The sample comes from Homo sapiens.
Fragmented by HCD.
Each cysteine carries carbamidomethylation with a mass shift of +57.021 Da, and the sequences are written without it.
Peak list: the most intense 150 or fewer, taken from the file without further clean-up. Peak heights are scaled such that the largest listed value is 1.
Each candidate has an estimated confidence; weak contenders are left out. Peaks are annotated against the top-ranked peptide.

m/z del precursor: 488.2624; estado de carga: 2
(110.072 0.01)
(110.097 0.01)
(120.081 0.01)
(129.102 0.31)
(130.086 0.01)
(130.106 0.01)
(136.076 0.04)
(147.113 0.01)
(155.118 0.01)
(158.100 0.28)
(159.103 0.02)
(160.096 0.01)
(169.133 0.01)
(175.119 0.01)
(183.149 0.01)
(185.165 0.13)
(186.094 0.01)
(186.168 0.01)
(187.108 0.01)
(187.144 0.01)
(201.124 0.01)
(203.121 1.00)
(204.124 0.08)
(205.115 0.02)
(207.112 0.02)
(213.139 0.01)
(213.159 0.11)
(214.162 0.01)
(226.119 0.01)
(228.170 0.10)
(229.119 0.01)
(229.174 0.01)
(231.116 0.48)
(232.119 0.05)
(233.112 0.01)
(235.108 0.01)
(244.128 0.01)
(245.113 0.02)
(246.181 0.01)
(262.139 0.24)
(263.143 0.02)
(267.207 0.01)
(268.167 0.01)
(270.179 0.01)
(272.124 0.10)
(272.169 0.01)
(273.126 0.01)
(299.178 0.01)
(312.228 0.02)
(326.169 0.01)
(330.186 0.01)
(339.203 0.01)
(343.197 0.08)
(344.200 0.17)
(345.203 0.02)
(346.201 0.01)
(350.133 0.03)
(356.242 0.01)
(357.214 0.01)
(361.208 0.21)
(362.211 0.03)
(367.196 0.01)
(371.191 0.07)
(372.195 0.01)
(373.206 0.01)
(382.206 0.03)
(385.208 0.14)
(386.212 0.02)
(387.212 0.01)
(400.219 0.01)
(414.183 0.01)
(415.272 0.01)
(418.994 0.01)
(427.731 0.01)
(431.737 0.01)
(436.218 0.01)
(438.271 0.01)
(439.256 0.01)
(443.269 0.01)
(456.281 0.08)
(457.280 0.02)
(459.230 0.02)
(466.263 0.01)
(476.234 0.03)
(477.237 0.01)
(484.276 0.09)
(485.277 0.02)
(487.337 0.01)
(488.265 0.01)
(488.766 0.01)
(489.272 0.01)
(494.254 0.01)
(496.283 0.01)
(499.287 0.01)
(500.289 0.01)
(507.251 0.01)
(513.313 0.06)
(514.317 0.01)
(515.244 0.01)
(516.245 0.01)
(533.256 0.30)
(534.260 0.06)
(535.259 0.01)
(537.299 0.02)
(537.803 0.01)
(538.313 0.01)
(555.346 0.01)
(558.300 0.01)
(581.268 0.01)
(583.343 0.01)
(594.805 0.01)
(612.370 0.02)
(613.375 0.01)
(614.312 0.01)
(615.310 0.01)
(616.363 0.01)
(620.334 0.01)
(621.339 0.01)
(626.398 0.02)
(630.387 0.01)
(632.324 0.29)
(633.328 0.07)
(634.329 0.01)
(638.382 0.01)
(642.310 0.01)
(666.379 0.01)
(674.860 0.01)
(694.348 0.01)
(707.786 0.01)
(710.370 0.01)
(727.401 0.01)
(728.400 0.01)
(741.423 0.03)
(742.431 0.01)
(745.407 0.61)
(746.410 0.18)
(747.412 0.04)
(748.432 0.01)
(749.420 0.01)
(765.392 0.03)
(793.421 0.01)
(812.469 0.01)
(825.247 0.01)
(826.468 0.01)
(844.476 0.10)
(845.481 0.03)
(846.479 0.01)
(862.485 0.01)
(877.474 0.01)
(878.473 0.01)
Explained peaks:
VL-CO internal	185.17
VL-CO internal M+1	186.17
a2+	203.12
a2+ M+1	204.12
VL internal	213.16
VL internal M+1	214.16
VK internal	228.17
VK internal M+1	229.17
b2+	231.12
b2+ M+1	232.12
y2-H2O+	244.13
y2-NH3+	245.11
y2+	262.14
y2+ M+1	263.14
LVG internal	270.18
VGD internal	272.12
VGD internal M+1	273.13
VLV internal	312.23
y3-H2O+	343.20
b3+	344.20
b3+ M+1	345.20
y3+	361.21
y3+ M+1	362.21
VGDV internal	371.19
VGDV internal M+1	372.20
y7++	373.21
LVGD internal	385.21
LVGD internal M+1	386.21
LVGD internal M+2	387.21
GDVK internal	400.22
a4+	415.27
b4+	443.27
y4+	476.23
y4+ M+1	477.24
precursor++	488.27
precursor++ M+1	488.77
y5-H2O+	515.24
y5-H2O+ M+1	516.25
y5+	533.26
y5+ M+1	534.26
y5+ M+2	535.26
y6-H2O+	614.31
b6+	615.31
y6+	632.32
y6+ M+1	633.33
y6+ M+2	634.33
y7-H2O+	727.40
y7-H2O+ M+1	728.40
y7+	745.41
y7+ M+1	746.41
y7+ M+2	747.41
y8-H2O+	826.47
y8+	844.48
y8+ M+1	845.48
y8+ M+2	846.48
Putative peptide: MVLVGDVKD
Conf.: secure
PTMs: none
Molecular formula: C42H74N10O14S
Monoisotopic mass: 974.5107 Da
Share of listed intensity explained: 75%
Backbone bonds with an ion: 7 of 8
Measured neutral mass: 974.510 Da
Residues the ladder does not order: K8-D9